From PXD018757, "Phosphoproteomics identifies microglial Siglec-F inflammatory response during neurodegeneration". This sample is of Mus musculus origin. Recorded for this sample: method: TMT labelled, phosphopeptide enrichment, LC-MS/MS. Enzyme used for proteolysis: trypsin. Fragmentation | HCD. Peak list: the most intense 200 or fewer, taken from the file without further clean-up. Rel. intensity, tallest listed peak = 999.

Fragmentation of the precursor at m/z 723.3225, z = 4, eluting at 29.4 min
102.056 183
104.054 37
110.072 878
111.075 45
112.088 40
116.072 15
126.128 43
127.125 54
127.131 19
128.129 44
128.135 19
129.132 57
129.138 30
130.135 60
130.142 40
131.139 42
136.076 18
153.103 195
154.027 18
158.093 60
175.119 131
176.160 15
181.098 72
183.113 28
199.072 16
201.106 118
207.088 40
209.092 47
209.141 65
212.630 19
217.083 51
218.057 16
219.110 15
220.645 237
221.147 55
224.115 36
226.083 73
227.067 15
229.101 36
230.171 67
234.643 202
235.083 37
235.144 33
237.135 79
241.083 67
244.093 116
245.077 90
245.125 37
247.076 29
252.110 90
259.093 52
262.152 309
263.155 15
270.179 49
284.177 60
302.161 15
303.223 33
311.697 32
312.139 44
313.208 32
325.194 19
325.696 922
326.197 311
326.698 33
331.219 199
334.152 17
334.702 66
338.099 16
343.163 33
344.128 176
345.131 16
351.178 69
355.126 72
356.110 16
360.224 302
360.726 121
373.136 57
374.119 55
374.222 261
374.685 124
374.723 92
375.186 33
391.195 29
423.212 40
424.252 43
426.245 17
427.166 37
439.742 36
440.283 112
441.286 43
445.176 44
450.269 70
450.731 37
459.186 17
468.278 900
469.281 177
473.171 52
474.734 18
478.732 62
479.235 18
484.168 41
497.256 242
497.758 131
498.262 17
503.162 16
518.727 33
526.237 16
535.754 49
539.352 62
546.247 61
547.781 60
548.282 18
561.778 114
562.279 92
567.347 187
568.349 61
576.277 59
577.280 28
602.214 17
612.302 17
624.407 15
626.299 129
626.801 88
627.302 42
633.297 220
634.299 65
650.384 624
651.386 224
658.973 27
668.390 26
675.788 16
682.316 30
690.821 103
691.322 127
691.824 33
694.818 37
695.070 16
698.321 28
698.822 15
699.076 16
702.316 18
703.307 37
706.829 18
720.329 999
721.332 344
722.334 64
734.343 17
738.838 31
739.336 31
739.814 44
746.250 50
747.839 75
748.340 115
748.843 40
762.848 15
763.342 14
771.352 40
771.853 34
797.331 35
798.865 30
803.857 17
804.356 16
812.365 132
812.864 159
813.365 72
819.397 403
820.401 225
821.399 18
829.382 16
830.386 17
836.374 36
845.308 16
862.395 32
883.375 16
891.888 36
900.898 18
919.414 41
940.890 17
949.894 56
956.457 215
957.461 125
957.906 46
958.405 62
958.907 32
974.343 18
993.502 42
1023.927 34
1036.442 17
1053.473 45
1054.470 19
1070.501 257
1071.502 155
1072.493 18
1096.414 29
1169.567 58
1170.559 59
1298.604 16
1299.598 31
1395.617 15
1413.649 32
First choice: (+229.16)-THVT(+79.97)PMDEEENEVNHVSGGQESR - 99%
Modified residues: a TMT 6/10/11-plex tag on the N-terminus and phosphorylation on T4; Chemical formula: C111[13C]4H182N34[15N]O48PS; Error: +5.9 ppm; Intensity explained: 83%; Cleavages seen: 20 of 22; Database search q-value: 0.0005; Protein: WD repeat-containing protein 48 (Wdr48, Q8BH57); Protein positions: 477-499; Measured neutral mass: 2889.261 Da; Order not shown by the fragments: G19-Q20
Explained peaks:
* 175.119 = y1+
* 262.152 = y2+
* 391.195 = y3+
* 576.277 = y5+
* 633.297 = y6+
* 720.329 = y7+
* 819.397 = y8+
* 956.457 = y9+
* 478.732 = y9++
* 1070.501 = y10+
* 535.754 = y10++
* 1169.567 = y11+
* 1298.604 = y12+
* 706.829 = y13++
* 771.352 = y14++
* 957.906 = y17++
* 331.219 = b1+
* 468.278 = b2+
* 234.643 = b2++
* 567.347 = b3+
* 284.177 = b3++
* 374.685 = b4++
* 423.212 = b5++
* 546.247 = b7++
* 739.814 = b10++
* 1036.442 = b15++
* 158.093 = y1-NH3+
* 245.125 = y2-NH3+
* 702.316 = y7-H2O+
* 703.307 = y7-NH3+
* 1053.473 = y10-NH3+
* 1395.617 = y13-NH3+
* 698.321 = y13-NH3++
* 891.888 = y16-NH3++
* 450.269 = b2-H2O+
* 650.384 = b4-H3PO4+
* 325.696 = b4-H3PO4++
* 374.222 = b5-H3PO4++
* 439.742 = b6-H3PO4++
* 993.502 = b7-H3PO4+
* 497.256 = b7-H3PO4++
* 561.778 = b8-H3PO4++
* 626.299 = b9-H3PO4++
* 690.821 = b10-H3PO4++
* 747.839 = b11-H3PO4++
* 812.365 = b12-H3PO4++
* 303.223 = a1+
* 440.283 = a2+
* 539.352 = a3+
* 199.072 = int(ES-H2O)
* 201.106 = int(PM-CO)
* 209.141 = int(HV-CO)
* 217.083 = int(ES)
* 224.115 = int(NH-CO)
* 226.083 = int(EN-H2O)
* 227.067 = int(DE-H2O)
* 229.101 = int(PM)
* 237.135 = int(HV)
* 241.083 = int(EE-H2O)
* 244.093 = int(EN)
* 245.077 = int(DE)
* 247.076 = int(MD)
* 252.110 = int(NH)
* 259.093 = int(EE)
* 343.163 = int(NEV)
* 344.128 = int(PMD)
* 351.178 = int(VNH)
* 355.126 = int(EEN-H2O)
* 356.110 = int(DEE-H2O)
* 373.136 = int(EEN)
* 374.119 = int(DEE)
* 473.171 = int(PMDE)
* 503.162 = int(DEEE)
* 602.214 = int(PMDEE)
* 102.056 = Imm-E
* 104.054 = Imm-M
* 110.072 = Imm-H
* 112.088 = Imm-R-NH3
* 230.171 = cleaved tag
* 126.128 = tag reporter
* 127.125 = tag reporter
* 127.131 = tag reporter
* 128.129 = tag reporter
* 128.135 = tag reporter
* 129.132 = tag reporter
* 129.138 = tag reporter
* 130.135 = tag reporter
* 130.142 = tag reporter
* 131.139 = tag reporter
* 111.075 = Imm-H isotope
* 235.144 = b2++ isotope
* 263.155 = y2+ isotope
* 326.197 = b4-H3PO4++ isotope
* 326.698 = b4-H3PO4++ 2nd isotope
* 345.131 = int(PMD) isotope
* 374.723 = b5-H3PO4++ isotope
* 375.186 = b4++ isotope
* 441.286 = a2+ isotope
* 469.281 = b2+ isotope
* 479.235 = y9++ isotope
* 497.758 = b7-H3PO4++ isotope
* 498.262 = b7-H3PO4++ 2nd isotope
* 562.279 = b8-H3PO4++ isotope
* 568.349 = b3+ isotope
* 577.280 = y5+ isotope
* 626.801 = b9-H3PO4++ isotope
* 627.302 = b9-H3PO4++ 2nd isotope
* 634.299 = y6+ isotope
* 651.386 = b4-H3PO4+ isotope
* 691.322 = b10-H3PO4++ isotope
* 691.824 = b10-H3PO4++ 2nd isotope
* 698.822 = y13-NH3++ isotope
* 721.332 = y7+ isotope
* 722.334 = y7+ 2nd isotope
* 748.340 = b11-H3PO4++ isotope
* 748.843 = b11-H3PO4++ 2nd isotope
* 771.853 = y14++ isotope
* 812.864 = b12-H3PO4++ isotope
* 813.365 = b12-H3PO4++ 2nd isotope
* 820.401 = y8+ isotope
* 821.399 = y8+ 2nd isotope
* 957.461 = y9+ isotope
* 958.405 = y17++ isotope
* 958.907 = y17++ 2nd isotope
* 1054.470 = y10-NH3+ isotope
* 1071.502 = y10+ isotope